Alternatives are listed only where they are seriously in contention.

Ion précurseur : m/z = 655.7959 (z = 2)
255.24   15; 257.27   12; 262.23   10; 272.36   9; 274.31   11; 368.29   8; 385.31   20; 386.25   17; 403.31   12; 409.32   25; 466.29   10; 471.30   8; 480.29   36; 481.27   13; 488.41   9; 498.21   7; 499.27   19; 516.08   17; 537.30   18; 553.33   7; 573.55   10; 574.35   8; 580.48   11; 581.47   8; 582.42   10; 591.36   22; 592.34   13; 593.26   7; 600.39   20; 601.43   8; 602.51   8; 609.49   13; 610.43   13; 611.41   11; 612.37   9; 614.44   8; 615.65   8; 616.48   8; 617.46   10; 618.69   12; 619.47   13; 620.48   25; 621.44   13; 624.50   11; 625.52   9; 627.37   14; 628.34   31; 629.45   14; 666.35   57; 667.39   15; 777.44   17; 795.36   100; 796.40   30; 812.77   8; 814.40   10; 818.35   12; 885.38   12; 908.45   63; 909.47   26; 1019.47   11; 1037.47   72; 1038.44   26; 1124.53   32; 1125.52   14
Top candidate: WSELEE[+57.0215]AFDK, 60%; or WSELE[+57.0215]EAFDK, 15%
The site of the modification is ambiguous.
Observed mass: 1309.577 Da
Fragment annotation for the leading candidate: 262.23 (y2), 403.31 (b3), 409.32 (y3), 480.29 (y4), 481.27 (y4 13C), 498.21 (b4-H2O), 627.37 (b5-H2O), 666.35 (y5), 667.39 (y5 13C), 795.36 (y6), 796.40 (y6 13C), 908.45 (y7), 909.47 (y7 13C), 1019.47 (y8-H2O), 1037.47 (y8), 1038.44 (y8 13C), 1124.53 (y9), 1125.52 (y9 13C)

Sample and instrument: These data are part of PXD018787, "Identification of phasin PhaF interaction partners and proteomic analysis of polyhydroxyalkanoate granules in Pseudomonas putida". Source organism: Pseudomonas putida KT2440. Sample details: strain: KT2440; material: PHA granules; medium: M63 nitrogen-limited minimal medium with 15 mM sodium octanoate; time: 24 hours; extract: sucrose gradient granule isolation. The digestion used trypsin. Fragmentation was carried out by CID, with LTQ Orbitrap Velos as the instrument. The fragment scans are low resolution (about ±0.5 m/z).